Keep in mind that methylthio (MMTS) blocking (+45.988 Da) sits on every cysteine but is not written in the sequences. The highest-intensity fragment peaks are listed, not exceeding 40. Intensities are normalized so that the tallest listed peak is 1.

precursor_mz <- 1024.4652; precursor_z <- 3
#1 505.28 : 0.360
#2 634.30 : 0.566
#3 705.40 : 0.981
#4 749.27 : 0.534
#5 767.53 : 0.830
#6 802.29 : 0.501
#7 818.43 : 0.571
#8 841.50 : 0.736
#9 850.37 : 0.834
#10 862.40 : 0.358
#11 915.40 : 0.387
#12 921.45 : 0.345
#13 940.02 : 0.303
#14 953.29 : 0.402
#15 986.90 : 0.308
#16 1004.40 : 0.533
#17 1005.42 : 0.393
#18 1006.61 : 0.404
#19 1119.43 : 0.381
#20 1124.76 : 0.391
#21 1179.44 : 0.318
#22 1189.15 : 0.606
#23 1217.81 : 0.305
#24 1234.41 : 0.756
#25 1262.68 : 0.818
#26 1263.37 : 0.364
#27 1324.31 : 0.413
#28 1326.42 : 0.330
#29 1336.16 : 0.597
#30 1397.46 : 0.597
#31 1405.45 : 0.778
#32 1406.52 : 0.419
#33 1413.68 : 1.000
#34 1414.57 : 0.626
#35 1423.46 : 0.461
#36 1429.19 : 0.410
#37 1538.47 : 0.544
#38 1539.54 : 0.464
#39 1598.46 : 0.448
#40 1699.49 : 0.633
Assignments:
y7	749.27
y13++	767.53
y8	862.40
y16++	940.02
y24+++	953.29
y25+++	986.90
y19++	1124.76
y10	1179.44
y20++	1189.15
y21++	1262.68
b11	1324.31
y22++	1336.16
y12	1405.45
y12 iso1	1406.52
b24++	1413.68
b12	1423.46
y24++	1429.19
b13	1538.47
b13 iso1	1539.54
Candidate sequences: {"ITDAFFETHMMVDKPEMWIEGMADAR": "99%"}
Modified residues: none
Formula: C135H203N33O41S4
Precursor mass error: +1.3 ppm
Explained intensity: 47%
Backbone bonds with an ion: 15 of 25
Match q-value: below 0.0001
Source protein: Ribulose-phosphate 3-epimerase (BEMITA_LOCUS14195, A0A9P0AP61)
Residues: 64-89
Observed mass: 3070.374 Da

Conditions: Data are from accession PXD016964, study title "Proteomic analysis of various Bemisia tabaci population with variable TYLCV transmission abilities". Sample organism: Bemisia tabaci. Whole-body proteomes of nine laboratory-reared whitefly populations from two cryptic species (MEAM1 and MED) differing in their ability to transmit Tomato yellow leaf curl virus were compared. The aim was to find insect and bacterial symbiont proteins associated with efficient virus transmission, with three biological and three technical replicates per population. The sample: material: whole adult insects; medium: cotton seedlings. Protease: trypsin. The peptides were measured on LTQ Orbitrap Velos. Fragment m/z values are accurate only to about 0.5.